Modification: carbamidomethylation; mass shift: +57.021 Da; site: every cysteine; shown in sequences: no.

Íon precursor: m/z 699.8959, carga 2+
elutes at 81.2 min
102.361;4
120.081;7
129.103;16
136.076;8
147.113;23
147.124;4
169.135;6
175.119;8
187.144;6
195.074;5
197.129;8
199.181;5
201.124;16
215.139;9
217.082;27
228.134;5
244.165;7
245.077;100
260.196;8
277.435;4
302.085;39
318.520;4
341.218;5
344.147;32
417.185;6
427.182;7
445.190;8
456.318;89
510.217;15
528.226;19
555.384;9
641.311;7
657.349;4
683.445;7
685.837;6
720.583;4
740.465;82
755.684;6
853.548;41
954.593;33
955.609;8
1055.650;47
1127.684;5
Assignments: y1 (147.113), y2 (260.196), y4 (456.318), y5 (555.384), y6 (683.445), y7 (740.465), y8 (853.548), y9 (954.593), y10 (1055.650), b2 (245.077), b3 (344.147), b4 (445.190), y1-H2O (129.103), b4-H2O (427.182), b5-H2O (528.226), b6-H2O (641.311), a2 (217.082), internal VP-CO (169.135), internal TL-CO (187.144), internal VP (197.129), internal VT (201.124), internal TL (215.139), internal QV (228.134)
Candidate peptides:
#1 DEVTTLGQVPVIK (confidence 99%)
Modified residues: none | Cleavages seen: 10 of 12 | Taxon: Liquorilactobacillus hordei | Observed mass: 1397.777 Da | Residues the ladder does not order: D1-E2, P10-V11

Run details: Experimental condition: organism: Liquorilactobacillus hordei; strain: TMW 1.1822; material: whole culture cells; treatment: none (single culture); time: 10 hour; medium: water kefir medium. Cleaved with trypsin. Instrument and fragmentation method: Q Exactive HF, HCD.